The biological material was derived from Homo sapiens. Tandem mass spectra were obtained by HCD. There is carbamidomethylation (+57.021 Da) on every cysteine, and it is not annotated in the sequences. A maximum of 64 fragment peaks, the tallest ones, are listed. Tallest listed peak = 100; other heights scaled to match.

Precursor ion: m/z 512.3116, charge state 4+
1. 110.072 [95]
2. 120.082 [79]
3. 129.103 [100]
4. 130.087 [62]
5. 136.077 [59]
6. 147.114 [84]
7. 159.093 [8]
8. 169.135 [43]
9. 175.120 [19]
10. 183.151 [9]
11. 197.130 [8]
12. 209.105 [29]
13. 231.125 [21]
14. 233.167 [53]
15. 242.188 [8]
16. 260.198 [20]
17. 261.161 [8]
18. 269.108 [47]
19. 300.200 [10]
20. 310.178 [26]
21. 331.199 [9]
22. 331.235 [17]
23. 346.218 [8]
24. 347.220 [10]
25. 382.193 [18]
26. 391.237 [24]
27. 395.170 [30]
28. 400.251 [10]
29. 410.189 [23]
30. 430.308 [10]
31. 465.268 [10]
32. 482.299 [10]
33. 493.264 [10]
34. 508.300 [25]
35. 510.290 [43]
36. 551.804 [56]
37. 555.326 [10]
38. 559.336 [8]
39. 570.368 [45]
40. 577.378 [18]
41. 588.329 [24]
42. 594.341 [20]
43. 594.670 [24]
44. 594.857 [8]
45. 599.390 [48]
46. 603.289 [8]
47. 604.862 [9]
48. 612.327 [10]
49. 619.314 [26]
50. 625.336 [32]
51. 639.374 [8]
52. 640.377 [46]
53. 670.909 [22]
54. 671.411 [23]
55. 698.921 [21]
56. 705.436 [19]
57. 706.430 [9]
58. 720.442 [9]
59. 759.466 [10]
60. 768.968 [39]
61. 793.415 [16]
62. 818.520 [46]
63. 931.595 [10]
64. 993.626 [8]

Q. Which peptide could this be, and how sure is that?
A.
1) KIMHPVSGKHILQFVAIK 99%

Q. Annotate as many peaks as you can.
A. imm(H) 110.072; imm(F) 120.082; y1-H2O+ 129.103; y1-NH3+ 130.087; y1+ 147.114; b2+ 242.188; y2+ 260.198; y3+ 331.235; int. IMH 382.193; y4+ 430.308; b4-NH3+ 493.264; b4+ 510.290; y5+ 577.378; y12++ 670.909; b12++ 671.411; y6+ 705.436; y13++ 720.442; y14++ 768.968; y7+ 818.520; y8+ 931.595